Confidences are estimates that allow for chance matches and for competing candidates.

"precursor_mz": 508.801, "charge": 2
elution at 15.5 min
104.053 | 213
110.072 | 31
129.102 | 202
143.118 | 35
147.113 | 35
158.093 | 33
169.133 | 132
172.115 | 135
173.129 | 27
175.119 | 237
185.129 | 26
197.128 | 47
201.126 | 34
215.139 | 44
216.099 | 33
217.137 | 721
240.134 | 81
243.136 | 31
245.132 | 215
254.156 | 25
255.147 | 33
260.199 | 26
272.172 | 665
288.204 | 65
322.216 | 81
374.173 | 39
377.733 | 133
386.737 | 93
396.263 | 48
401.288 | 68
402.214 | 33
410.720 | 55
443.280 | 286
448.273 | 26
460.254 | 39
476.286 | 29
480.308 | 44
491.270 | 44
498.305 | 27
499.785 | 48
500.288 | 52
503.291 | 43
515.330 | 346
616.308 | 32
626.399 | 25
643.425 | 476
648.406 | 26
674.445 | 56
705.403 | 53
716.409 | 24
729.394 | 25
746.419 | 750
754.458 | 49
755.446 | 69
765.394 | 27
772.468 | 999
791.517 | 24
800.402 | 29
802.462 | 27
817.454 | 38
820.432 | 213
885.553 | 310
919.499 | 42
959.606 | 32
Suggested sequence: MLEKNLIR
P(correct): 99%
Could also be: none close
Mods: none
Explained intensity: 58%
Backbone bonds with an ion: 7 of 7
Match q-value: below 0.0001
From protein: Antitoxin SocA-like Panacea domain-containing protein (Amuc_0327, B2UMW1)
Location: 1-8
Protein's organism: Akkermansia muciniphila
Stretches of unproven order: none
Labelled peaks:
  104.053 imm. M
  158.093 y1-NH3
  175.119 y1
  215.139 internal LE-CO
  217.137 a2
  243.136 internal LE
  245.132 b2
  288.204 y2
  322.216 y5 2+
  374.173 b3
  377.733 y6-H2O 2+
  386.737 y6 2+
  401.288 y3
  443.280 y7 2+
  498.305 y4-NH3
  500.288 precursor-NH3 2+
  515.330 y4
  616.308 b5
  626.399 y5-NH3
  643.425 y5
  729.394 b6
  754.458 y6-H2O
  755.446 y6-NH3
  772.468 y6
  885.553 y7

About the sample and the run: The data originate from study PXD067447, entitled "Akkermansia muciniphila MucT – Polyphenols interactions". Sample source (organism): Akkermansia muciniphila ATCC BAA-835. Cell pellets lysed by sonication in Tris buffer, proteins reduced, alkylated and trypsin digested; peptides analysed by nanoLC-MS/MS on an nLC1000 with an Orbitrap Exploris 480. The peptides come from proteins digested with trypsin. Instrument = Orbitrap Exploris 480; fragmentation = HCD.